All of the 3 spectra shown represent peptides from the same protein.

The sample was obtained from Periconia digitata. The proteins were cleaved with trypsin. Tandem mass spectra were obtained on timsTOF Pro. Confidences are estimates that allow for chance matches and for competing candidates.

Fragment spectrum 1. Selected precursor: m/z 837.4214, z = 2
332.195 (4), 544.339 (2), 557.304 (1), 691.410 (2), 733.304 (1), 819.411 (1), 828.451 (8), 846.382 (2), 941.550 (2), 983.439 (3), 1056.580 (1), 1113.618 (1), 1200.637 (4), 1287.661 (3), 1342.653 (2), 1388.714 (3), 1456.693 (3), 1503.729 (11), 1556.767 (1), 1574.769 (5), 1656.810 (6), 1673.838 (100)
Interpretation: VAN[Deamidated]TSSGDLHFLVNAK (99%)
Explained peaks:
332.195 4 y3
544.339 2 y5
557.304 1 y10++
691.410 2 y6
733.304 1 b8
819.411 1 unknown
828.451 8 unknown
846.382 2 b9
941.550 2 y8
983.439 3 b10
1056.580 1 y9
1113.618 1 y10
1200.637 4 y11
1287.661 3 y12
1342.653 2 b13
1388.714 3 y13
1456.693 3 b14
1503.729 11 y14
1556.767 1 y15-H2O
1574.769 5 y15
1656.810 6 unknown
1673.838 100 p

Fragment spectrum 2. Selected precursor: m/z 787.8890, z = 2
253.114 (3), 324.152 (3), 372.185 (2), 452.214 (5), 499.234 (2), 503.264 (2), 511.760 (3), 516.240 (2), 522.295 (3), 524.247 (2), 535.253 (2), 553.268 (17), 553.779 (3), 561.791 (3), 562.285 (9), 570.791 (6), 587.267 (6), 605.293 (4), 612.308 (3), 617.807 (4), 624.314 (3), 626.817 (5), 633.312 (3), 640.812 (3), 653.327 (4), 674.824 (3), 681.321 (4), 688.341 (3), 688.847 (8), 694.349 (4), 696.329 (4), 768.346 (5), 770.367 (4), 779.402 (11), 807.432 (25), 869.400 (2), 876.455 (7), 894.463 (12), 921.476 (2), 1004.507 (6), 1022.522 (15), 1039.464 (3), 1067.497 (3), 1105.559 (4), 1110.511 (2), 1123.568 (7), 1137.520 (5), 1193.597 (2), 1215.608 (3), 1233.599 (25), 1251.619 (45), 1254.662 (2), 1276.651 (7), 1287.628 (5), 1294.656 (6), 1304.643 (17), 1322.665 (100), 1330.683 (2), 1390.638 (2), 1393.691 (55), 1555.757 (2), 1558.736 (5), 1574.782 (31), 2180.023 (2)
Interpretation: AIVTHDGISQTQAAY (99%)
Explained peaks:
253.114 3 y2
324.152 3 y3
372.185 2 TQAA internal
452.214 5 y4
499.234 2 unknown
503.264 2 unknown
511.760 3 b10++
516.240 2 unknown
522.295 3 b5
524.247 2 unknown
535.253 2 y5-H2O
553.268 17 y5
553.779 3 b11-NH3++
561.791 3 unknown
562.285 9 b11++
570.791 6 unknown
587.267 6 y11-NH3++
605.293 4 unknown
612.308 3 unknown
617.807 4 b12-NH3++
624.314 3 unknown
626.817 5 unknown
633.312 3 unknown
640.812 3 unknown
653.327 4 b13-NH3++
674.824 3 unknown
681.321 4 y6
688.341 3 b14-H2O++
688.847 8 b14-NH3++
694.349 4 b7
696.329 4 unknown
768.346 5 y7
770.367 4 unknown
779.402 11 unknown
807.432 25 b8
869.400 2 unknown
876.455 7 b9-H2O
894.463 12 b9
921.476 2 unknown
1004.507 6 b10-H2O
1022.522 15 b10
1039.464 3 unknown
1067.497 3 unknown
1105.559 4 b11-H2O
1110.511 2 unknown
1123.568 7 b11
1137.520 5 unknown
1193.597 2 unknown
1215.608 3 unknown
1233.599 25 b12-H2O
1251.619 45 b12
1254.662 2 unknown
1276.651 7 unknown
1287.628 5 unknown
1294.656 6 unknown
1304.643 17 b13-H2O
1322.665 100 b13
1330.683 2 unknown
1390.638 2 y13
1393.691 55 b14
1555.757 2 unknown
1558.736 5 unknown
1574.782 31 unknown
2180.023 2 unknown

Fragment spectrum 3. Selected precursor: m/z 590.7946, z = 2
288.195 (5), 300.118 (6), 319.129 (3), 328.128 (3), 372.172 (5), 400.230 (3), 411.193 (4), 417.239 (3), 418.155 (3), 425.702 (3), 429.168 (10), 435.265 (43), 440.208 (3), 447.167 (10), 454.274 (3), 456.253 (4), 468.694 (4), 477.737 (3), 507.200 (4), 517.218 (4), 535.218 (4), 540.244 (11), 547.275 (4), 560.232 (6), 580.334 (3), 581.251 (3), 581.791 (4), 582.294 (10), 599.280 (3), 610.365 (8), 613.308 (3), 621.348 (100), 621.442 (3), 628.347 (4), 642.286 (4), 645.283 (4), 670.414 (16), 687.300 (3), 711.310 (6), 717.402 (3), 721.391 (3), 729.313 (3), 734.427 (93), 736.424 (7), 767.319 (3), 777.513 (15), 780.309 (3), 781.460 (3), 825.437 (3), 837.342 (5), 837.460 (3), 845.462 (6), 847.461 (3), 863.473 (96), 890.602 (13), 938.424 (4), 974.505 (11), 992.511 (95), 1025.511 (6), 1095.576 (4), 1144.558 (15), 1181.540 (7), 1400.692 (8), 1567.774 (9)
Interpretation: STEELWFIR (99%)
Explained peaks:
288.195 5 y2
300.118 6 b3-H2O
319.129 3 unknown
328.128 3 unknown
372.172 5 EEL internal
400.230 3 unknown
411.193 4 unknown
417.239 3 unknown
418.155 3 unknown
425.702 3 unknown
429.168 10 unknown
435.265 43 y3
440.208 3 unknown
447.167 10 b4
454.274 3 unknown
456.253 4 unknown
468.694 4 unknown
477.737 3 unknown
507.200 4 unknown
517.218 4 unknown
535.218 4 unknown
540.244 11 unknown
547.275 4 y8++
560.232 6 unknown
580.334 3 unknown
581.251 3 unknown
581.791 4 p-H2O++
582.294 10 p-NH3++
599.280 3 unknown
610.365 8 unknown
613.308 3 unknown
621.348 100 y4
621.442 3 unknown
628.347 4 unknown
642.286 4 unknown
645.283 4 unknown
670.414 16 unknown
687.300 3 unknown
711.310 6 unknown
717.402 3 y5-NH3
721.391 3 unknown
729.313 3 unknown
734.427 93 y5
736.424 7 unknown
767.319 3 unknown
777.513 15 unknown
780.309 3 unknown
781.460 3 unknown
825.437 3 unknown
837.342 5 unknown
837.460 3 unknown
845.462 6 y6-H2O
847.461 3 unknown
863.473 96 y6
890.602 13 unknown
938.424 4 unknown
974.505 11 y7-H2O
992.511 95 y7
1025.511 6 unknown
1095.576 4 unknown
1144.558 15 unknown
1181.540 7 unknown
1400.692 8 unknown
1567.774 9 unknown

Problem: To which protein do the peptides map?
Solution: Dipeptidyl-peptidase V (PDIGIT_LOCUS14512, A0A9W4XWS1).

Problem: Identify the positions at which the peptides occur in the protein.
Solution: VANTSSGDLHFLVNAK (135-150), AIVTHDGISQTQAAY (596-610), STEELWFIR (611-619).

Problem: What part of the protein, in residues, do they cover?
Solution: 40 of 724 amino acid residues (6%).